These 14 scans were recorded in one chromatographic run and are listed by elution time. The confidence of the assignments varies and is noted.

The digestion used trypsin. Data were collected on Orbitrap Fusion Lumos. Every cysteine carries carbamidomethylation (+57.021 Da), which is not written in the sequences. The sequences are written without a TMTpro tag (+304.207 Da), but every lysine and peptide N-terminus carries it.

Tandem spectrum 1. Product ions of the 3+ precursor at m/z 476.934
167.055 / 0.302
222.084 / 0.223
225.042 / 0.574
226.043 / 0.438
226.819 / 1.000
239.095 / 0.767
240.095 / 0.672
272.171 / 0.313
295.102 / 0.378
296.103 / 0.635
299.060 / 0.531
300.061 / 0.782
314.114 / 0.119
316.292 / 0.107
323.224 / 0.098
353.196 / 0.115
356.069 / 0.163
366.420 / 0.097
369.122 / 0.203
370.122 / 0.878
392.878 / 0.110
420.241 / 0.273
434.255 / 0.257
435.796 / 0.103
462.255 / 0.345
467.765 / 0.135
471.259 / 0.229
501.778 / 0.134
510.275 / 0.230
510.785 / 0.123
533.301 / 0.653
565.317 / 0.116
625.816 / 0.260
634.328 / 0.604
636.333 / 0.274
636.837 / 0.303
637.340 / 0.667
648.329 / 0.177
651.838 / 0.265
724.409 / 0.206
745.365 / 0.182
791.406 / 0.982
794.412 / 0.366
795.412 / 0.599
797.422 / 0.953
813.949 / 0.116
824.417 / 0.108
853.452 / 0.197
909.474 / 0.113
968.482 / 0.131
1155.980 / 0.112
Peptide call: RDETLTHPR (confidence 90%)
Marked peaks:
* 272.171 = y2
* 510.275 = y4
* 471.259 = precursor-NH3+++
* 724.409 = y6
* 853.452 = y7
* 501.778 = b6-H2O++
* 968.482 = y8
* 510.785 = b6++
* 353.196 = b3++

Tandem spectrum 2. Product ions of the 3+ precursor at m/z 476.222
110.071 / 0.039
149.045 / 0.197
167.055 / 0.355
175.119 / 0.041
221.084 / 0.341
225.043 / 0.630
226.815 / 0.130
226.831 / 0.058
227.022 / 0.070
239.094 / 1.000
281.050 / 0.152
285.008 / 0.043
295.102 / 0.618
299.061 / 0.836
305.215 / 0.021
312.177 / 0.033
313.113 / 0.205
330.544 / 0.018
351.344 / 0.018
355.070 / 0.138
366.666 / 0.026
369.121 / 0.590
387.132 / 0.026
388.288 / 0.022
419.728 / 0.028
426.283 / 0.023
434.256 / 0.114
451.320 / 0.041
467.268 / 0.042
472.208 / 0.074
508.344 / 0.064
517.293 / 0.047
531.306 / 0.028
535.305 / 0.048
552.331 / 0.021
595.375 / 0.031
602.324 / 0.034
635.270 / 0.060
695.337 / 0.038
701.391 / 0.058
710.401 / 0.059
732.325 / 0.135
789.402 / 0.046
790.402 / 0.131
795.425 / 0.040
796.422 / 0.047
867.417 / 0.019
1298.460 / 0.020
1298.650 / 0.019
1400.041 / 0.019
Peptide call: ETCPYCHR (confidence 90%)
Marked peaks:
* 732.325 = y5
* 434.256 = b1
* 472.208 = y3
* 635.270 = y4
* 535.305 = b2
* 517.293 = b2-H2O
* 175.119 = y1
* 110.071 = imm(H)
* 695.337 = b3
* 312.177 = y2
* 366.666 = y5++
* 305.215 = whole tag

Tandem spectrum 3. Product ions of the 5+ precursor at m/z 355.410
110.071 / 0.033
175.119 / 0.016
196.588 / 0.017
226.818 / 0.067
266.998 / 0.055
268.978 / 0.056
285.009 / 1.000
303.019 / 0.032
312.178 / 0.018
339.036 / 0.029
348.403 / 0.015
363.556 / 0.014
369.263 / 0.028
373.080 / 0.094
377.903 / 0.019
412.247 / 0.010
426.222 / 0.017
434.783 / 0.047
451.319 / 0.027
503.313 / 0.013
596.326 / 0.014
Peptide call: KMHTAGINHR (confidence 90%)
Marked peaks:
* 434.783 = b2++
* 110.071 = imm(H)
* 369.263 = b1++
* 312.178 = y2
* 426.222 = y3
* 175.119 = y1
* 596.326 = y5
* 503.313 = b3++
* 412.247 = b6+++

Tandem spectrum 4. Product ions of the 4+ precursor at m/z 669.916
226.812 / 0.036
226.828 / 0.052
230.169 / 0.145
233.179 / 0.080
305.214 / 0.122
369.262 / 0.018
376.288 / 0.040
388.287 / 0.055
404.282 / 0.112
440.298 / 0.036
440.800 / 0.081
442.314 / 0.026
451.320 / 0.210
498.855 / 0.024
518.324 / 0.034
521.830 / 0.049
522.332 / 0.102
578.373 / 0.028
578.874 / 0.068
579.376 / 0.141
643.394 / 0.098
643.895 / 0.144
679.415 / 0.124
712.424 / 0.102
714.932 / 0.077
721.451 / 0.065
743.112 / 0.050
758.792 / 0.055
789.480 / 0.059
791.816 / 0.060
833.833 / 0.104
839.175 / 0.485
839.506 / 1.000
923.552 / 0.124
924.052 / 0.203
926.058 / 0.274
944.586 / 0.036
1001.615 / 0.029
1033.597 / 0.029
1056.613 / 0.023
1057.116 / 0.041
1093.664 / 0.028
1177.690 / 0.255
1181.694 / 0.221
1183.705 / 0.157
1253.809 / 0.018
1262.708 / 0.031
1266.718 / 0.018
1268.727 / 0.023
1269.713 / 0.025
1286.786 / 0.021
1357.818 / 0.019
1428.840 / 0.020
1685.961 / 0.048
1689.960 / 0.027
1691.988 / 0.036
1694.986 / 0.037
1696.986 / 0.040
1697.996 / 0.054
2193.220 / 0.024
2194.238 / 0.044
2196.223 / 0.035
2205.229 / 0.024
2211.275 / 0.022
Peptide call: VNSALSKDEQIKK (confidence 90%)
Marked peaks:
* 451.320 = y1
* 305.214 = whole tag
* 404.282 = b1
* 712.424 = b8++
* 789.480 = b5
* 376.288 = a1
* 944.586 = y8++
* 518.324 = b2
* 442.314 = y2++
* 498.855 = y3++
* 1253.809 = y5

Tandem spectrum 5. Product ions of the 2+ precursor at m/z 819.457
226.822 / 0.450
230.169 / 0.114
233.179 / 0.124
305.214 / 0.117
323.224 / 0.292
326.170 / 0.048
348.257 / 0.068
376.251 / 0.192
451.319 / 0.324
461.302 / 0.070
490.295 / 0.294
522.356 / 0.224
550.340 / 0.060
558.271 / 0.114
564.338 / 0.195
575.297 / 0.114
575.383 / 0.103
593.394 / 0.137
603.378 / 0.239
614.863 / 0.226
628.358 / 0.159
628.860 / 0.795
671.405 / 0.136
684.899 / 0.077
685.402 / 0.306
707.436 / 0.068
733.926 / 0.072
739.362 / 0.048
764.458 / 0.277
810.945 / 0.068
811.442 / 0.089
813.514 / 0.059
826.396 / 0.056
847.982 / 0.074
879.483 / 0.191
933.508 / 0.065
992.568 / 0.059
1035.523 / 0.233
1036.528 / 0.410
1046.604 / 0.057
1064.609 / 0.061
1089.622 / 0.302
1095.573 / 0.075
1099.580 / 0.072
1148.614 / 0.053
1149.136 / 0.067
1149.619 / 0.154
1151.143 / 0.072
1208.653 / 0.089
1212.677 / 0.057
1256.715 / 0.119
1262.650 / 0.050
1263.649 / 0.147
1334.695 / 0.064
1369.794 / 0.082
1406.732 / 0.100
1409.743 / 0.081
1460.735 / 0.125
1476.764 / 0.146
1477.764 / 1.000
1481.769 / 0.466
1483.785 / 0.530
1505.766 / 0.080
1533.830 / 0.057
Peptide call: ANLPLSYPMTAR (confidence 90%)
Marked peaks:
* 490.295 = b2
* 603.378 = b3
* 1035.523 = y9
* 376.251 = b1
* 305.214 = whole tag
* 558.271 = y5-NH3
* 575.297 = y5
* 575.383 = a3
* 811.442 = precursor-NH3++ isotope
* 810.945 = precursor-NH3++
* 348.257 = a1
* 813.514 = b5
* 1148.614 = y10
* 1262.650 = y11

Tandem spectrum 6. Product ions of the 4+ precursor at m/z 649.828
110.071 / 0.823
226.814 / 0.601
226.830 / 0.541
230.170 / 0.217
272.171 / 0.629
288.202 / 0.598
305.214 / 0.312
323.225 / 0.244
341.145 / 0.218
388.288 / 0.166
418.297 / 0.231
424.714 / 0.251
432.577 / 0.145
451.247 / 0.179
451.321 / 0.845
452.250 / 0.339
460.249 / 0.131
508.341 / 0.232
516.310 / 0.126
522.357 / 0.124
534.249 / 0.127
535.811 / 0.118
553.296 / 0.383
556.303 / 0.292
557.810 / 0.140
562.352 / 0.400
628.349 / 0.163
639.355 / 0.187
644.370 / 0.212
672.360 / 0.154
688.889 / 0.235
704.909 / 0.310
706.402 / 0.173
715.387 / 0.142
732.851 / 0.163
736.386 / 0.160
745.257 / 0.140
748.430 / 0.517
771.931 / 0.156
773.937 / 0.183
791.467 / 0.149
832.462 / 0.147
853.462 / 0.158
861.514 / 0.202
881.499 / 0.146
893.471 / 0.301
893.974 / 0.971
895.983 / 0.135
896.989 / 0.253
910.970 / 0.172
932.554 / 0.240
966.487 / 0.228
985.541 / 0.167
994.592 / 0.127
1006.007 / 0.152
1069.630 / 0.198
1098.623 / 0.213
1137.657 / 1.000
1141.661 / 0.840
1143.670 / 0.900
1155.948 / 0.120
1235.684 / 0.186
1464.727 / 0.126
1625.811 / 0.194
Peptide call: TVGWIAHWSEMHSDGM(ox)K (confidence 50%); TVGWIAHWSEM(ox)HSDGMK (confidence 45%)
Marked peaks for the first candidate:
* 451.321 = y1
* 110.071 = imm(H)
* 748.430 = b4
* 562.352 = b3
* 305.214 = whole tag
* 932.554 = b6
* 861.514 = b5
* 706.402 = y4-CH4SO
* 628.349 = b8++
* 736.386 = b10++

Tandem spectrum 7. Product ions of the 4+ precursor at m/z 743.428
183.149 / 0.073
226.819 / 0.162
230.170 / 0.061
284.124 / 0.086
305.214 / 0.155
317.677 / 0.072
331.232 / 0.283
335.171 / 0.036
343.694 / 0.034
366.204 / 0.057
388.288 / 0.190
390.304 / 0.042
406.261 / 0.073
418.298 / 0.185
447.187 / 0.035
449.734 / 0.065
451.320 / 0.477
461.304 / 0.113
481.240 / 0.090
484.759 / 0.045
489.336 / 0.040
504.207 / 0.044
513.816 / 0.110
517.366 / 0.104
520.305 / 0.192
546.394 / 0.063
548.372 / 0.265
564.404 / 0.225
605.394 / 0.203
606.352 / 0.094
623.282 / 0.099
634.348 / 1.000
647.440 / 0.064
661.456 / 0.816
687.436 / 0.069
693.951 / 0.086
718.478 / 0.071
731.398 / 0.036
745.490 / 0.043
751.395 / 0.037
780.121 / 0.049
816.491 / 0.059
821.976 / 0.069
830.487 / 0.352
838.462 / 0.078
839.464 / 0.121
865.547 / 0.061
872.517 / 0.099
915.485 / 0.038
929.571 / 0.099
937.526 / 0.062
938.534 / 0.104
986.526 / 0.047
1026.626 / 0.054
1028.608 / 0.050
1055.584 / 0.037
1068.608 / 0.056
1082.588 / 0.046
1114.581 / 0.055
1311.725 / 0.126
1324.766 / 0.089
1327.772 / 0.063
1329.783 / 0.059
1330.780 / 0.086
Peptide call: TNNPPSAQIKPGEYGFPLK (confidence 99%)
Marked peaks:
* 634.348 = b3
* 661.456 = y3
* 451.320 = y1
* 830.487 = b10++
* 331.232 = y3++
* 564.404 = y2
* 520.305 = b2
* 305.214 = whole tag
* 1311.725 = y9
* 929.571 = internal PSAQIK
* 872.517 = y10++
* 606.352 = a3
* 481.240 = internal PPSAQ
* 284.124 = internal PGE
* 406.261 = b1
* 821.976 = b10-NH3++
* 546.394 = y2-H2O
* 865.547 = y5
* 1114.581 = b8
* 1028.608 = y6
* 986.526 = b7
* 504.207 = internal PGEYG
* 745.490 = internal AQIK
* 915.485 = b6
* 731.398 = b4
* 447.187 = internal PGEY

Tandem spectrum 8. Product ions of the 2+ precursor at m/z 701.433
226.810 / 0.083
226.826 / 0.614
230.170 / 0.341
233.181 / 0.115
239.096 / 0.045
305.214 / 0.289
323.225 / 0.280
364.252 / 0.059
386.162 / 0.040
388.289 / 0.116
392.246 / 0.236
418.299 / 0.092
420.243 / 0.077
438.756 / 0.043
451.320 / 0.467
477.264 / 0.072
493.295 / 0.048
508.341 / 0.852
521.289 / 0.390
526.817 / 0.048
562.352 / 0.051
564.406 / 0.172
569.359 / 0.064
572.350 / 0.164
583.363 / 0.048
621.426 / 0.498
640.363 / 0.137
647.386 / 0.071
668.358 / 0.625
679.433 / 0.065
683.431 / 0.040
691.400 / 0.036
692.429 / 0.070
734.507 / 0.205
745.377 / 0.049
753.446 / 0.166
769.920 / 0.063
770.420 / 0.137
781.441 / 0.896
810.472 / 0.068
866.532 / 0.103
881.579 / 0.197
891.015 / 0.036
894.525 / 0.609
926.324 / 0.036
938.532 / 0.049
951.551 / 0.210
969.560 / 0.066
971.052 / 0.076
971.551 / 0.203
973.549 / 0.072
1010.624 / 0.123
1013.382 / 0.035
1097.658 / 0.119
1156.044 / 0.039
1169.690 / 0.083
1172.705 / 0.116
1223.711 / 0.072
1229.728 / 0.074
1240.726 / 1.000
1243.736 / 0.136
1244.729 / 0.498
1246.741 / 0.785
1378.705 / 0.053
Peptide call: SEFLLGK (confidence 99%)
Marked peaks:
* 781.441 = b4
* 508.341 = y2
* 668.358 = b3
* 894.525 = b5
* 621.426 = y3
* 451.320 = y1
* 521.289 = b2
* 305.214 = whole tag
* 392.246 = b1
* 951.551 = b6
* 734.507 = y4
* 881.579 = y5
* 753.446 = a4
* 640.363 = a3
* 1010.624 = y6
* 866.532 = a5
* 692.429 = precursor-H2O++
* 364.252 = a1
* 493.295 = a2

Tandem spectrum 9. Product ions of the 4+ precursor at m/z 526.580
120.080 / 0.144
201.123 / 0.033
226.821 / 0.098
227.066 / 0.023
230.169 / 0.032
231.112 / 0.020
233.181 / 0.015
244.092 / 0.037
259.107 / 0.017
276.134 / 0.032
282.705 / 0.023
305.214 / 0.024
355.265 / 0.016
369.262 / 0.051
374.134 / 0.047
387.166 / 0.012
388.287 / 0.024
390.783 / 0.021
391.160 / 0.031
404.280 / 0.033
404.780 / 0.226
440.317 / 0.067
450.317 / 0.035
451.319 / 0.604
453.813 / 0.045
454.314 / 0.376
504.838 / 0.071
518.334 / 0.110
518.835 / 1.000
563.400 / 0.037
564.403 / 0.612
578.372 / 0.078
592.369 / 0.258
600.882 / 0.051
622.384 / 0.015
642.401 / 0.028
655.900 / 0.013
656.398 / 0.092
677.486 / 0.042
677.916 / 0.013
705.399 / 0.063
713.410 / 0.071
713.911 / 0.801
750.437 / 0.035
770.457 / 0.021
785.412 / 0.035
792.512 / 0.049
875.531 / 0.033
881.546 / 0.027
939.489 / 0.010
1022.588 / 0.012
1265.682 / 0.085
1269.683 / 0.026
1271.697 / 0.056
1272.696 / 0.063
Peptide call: KAVEFQDILK (confidence 99%)
Marked peaks:
* 518.835 = b4++
* 713.911 = b7++
* 564.403 = y2
* 451.319 = y1
* 454.314 = b3++
* 592.369 = b5++
* 404.780 = b2++
* 120.080 = imm(F)
* 656.398 = b6++
* 705.399 = b7-NH3++
* 369.262 = b1++
* 792.512 = y4
* 677.486 = y3
* 244.092 = internal QD
* 276.134 = internal FQ
* 391.160 = internal FQD
* 305.214 = whole tag
* 282.705 = y2++
* 770.457 = b8++

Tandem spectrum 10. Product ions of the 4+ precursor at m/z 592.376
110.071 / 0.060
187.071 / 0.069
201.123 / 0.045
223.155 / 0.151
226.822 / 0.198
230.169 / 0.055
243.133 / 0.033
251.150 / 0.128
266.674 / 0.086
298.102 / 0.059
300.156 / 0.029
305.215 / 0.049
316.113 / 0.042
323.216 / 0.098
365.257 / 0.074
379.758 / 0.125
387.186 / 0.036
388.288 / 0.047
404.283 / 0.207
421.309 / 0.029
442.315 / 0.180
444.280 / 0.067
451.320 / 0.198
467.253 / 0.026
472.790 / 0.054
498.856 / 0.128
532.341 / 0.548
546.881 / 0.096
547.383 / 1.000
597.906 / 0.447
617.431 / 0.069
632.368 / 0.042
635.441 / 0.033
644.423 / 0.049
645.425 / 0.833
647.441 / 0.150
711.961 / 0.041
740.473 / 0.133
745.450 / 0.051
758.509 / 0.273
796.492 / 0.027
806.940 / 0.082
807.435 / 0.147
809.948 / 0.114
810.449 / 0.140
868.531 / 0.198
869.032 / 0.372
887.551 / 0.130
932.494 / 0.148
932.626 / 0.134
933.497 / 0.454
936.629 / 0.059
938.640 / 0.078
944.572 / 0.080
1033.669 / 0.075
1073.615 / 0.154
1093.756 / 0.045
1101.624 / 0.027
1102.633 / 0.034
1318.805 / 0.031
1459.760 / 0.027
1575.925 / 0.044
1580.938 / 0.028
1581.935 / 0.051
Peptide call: VQLLEGEVTPLKK (confidence 99%)
Marked peaks:
* 547.383 = y4++
* 645.425 = b3
* 532.341 = b2
* 597.906 = y5++
* 758.509 = b4
* 404.283 = b1
* 451.320 = y1
* 442.315 = y2++
* 1073.615 = b7
* 647.441 = y6++
* 740.473 = y8++
* 887.551 = b5
* 498.856 = y3++
* 944.572 = b6
* 365.257 = y4+++
* 187.071 = internal EG
* 617.431 = a3
* 298.102 = internal EGE-H2O
* 305.215 = whole tag
* 201.123 = internal VT
* 1093.756 = y4
* 316.113 = internal EGE
* 711.961 = y7++
* 387.186 = internal GEVT
* 243.133 = internal LE
* 300.156 = internal LEG

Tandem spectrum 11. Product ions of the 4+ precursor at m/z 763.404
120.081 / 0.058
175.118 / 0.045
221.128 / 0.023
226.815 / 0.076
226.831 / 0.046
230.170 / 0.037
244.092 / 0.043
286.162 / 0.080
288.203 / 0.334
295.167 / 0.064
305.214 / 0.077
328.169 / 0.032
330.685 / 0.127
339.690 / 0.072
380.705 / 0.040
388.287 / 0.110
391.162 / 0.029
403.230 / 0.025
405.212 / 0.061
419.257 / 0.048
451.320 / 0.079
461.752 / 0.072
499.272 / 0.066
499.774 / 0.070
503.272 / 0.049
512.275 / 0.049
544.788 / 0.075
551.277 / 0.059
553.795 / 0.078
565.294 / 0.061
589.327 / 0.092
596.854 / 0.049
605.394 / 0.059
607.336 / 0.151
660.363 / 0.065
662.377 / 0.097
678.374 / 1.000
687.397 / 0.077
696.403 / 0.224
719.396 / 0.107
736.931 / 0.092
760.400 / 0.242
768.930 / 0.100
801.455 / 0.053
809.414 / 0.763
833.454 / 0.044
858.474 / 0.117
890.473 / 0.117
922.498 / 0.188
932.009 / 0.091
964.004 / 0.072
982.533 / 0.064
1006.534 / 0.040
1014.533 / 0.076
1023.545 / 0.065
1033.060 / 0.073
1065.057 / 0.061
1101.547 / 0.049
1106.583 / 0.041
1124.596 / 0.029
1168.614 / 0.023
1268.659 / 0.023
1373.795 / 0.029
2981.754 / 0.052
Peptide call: NSTAMLTTFNEVNMKPIM(ox)DLR (confidence 99%)
Marked peaks:
* 678.374 = b4
* 809.414 = b5
* 288.203 = y2
* 760.400 = y6
* 696.403 = y6-CH4SO
* 922.498 = b6
* 607.336 = b3
* 858.474 = y12-CH4SO++
* 890.473 = y12++
* 719.396 = y9++
* 768.930 = y10++
* 662.377 = y8++
* 589.327 = b3-H2O
* 736.931 = y10-CH4SO++
* 932.009 = y13-CH4SO++
* 687.397 = y9-CH4SO++
* 305.214 = whole tag
* 1014.533 = y14++
* 1033.060 = y15-CH4SO++
* 964.004 = y13++
* 1023.545 = b7
* 660.363 = b4-H2O
* 982.533 = y14-CH4SO++
* 1065.057 = y15++
* 120.081 = imm(F)
* 801.455 = y11-CH4SO++
* 596.854 = y7++
* 419.257 = b1
* 175.118 = y1
* 833.454 = y11++
* 244.092 = internal NE
* 1106.583 = b8-H2O
* 380.705 = y6++
* 1373.795 = y9-CH4SO
* 391.162 = internal FNE
* 1124.596 = b8
* 403.230 = y3

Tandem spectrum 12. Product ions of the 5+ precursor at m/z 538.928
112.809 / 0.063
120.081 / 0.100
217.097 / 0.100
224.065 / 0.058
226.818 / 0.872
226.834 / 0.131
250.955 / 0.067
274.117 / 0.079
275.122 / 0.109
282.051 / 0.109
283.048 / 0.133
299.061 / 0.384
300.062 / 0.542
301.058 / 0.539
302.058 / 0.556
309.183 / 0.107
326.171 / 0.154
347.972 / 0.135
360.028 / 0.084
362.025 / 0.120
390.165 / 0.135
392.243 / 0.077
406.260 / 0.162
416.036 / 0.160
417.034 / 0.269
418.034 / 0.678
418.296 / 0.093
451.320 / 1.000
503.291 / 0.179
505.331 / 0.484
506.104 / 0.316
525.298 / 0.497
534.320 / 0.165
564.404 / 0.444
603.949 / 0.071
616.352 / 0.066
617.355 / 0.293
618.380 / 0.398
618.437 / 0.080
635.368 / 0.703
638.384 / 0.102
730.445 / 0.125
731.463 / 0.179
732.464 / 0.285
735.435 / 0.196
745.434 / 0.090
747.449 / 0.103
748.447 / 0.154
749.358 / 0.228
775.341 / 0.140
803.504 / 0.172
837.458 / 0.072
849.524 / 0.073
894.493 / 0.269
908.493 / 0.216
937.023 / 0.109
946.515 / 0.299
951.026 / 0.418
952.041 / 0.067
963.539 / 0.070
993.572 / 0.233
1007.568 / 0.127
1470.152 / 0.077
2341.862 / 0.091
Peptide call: TVPYEVAEIRPQVGGIIIK (confidence 90%)
Marked peaks:
* 451.320 = y1
* 505.331 = b2
* 564.404 = y2
* 951.026 = b15++
* 894.493 = b5
* 406.260 = b1
* 390.165 = internal PYE
* 1007.568 = b16++

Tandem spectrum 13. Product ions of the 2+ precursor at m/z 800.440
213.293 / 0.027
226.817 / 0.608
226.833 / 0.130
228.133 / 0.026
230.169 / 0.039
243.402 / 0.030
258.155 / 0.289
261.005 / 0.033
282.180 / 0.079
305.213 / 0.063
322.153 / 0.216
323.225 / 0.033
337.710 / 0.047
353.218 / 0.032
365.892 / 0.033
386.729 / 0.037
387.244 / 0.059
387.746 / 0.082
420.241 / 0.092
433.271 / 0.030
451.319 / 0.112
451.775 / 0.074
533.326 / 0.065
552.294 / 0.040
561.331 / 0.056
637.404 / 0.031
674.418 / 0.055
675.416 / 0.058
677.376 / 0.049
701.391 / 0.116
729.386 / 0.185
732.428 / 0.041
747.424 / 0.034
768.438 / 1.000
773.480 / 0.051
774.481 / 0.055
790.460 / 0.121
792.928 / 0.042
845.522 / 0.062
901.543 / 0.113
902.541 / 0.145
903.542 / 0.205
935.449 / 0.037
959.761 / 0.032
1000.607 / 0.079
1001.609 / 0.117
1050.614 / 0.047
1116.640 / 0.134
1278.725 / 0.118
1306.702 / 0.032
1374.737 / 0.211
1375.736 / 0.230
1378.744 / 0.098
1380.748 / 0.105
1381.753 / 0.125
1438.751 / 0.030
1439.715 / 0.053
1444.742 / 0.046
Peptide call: DLGSLIFIDM(ox)R (confidence 90%)
Marked peaks:
* 768.438 = precursor-CH4SO++
* 258.155 = y2-CH4SO
* 322.153 = y2
* 903.542 = b6
* 1116.640 = y10-CH4SO
* 790.460 = b5
* 1278.725 = b9
* 420.241 = b1
* 533.326 = b2
* 305.213 = whole tag
* 677.376 = b4
* 1050.614 = b7

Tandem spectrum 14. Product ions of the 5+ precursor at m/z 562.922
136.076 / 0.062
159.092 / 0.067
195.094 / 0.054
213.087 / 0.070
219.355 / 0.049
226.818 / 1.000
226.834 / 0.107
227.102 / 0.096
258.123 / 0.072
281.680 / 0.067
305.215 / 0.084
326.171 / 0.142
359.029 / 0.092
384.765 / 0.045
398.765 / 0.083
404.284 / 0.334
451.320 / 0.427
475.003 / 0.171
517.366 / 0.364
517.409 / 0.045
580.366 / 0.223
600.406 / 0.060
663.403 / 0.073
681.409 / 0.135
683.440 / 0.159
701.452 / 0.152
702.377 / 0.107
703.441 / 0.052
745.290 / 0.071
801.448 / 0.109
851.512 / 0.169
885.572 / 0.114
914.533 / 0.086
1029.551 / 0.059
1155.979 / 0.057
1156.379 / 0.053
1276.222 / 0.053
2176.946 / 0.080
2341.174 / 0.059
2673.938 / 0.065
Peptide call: VIPSIAYTEPEVAWVGLTEK (confidence 90%)
Marked peaks:
* 451.320 = y1
* 517.366 = b2
* 404.284 = b1
* 580.366 = y2
* 851.512 = y5
* 683.440 = b4-H2O
* 701.452 = b4
* 326.171 = internal PEV
* 681.409 = y3
* 885.572 = b6
* 227.102 = internal EP
* 305.215 = whole tag
* 663.403 = y3-H2O
* 258.123 = internal AW
* 159.092 = imm(W)
* 281.680 = y2-H2O++
* 136.076 = imm(Y)